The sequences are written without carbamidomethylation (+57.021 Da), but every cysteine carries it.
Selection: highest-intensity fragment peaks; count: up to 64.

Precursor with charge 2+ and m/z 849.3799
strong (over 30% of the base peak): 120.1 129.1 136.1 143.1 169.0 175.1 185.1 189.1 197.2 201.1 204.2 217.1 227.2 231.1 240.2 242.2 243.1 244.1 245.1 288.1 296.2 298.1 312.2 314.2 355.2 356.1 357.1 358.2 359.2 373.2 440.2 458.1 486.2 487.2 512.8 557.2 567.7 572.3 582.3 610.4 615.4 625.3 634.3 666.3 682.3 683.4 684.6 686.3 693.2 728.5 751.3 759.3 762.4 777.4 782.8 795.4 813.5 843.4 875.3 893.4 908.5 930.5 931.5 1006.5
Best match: STPSLAWEIGAENS[+79.9663]R
Certainty: confident, 98%
Modifications: phosphorylation on S14
Monoisotopic mass: 1696.7458 Da
Mass error: -0.3 ppm
Intensity explained: 16%
Organism: Homo sapiens
Stretches of unproven order: S1-T2, P3-S4, W7-S14
Peak labels:
175.1 y1
189.1 b2
373.2 b4
486.2 b5
557.2 b6
244.1 y2-H3PO4
358.2 y3-H3PO4
355.2 b4-H2O

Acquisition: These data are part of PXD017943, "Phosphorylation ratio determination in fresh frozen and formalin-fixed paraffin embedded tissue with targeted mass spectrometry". The biological source of the sample is Homo sapiens. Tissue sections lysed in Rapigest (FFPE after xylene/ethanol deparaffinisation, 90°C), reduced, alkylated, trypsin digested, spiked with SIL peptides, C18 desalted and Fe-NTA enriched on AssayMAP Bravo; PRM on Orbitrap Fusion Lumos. Sample conditions: material: fresh frozen brain tissue; clinical group: normal brain. Spectra from Orbitrap Fusion Lumos. Expect fragment mass errors of up to 0.5 m/z.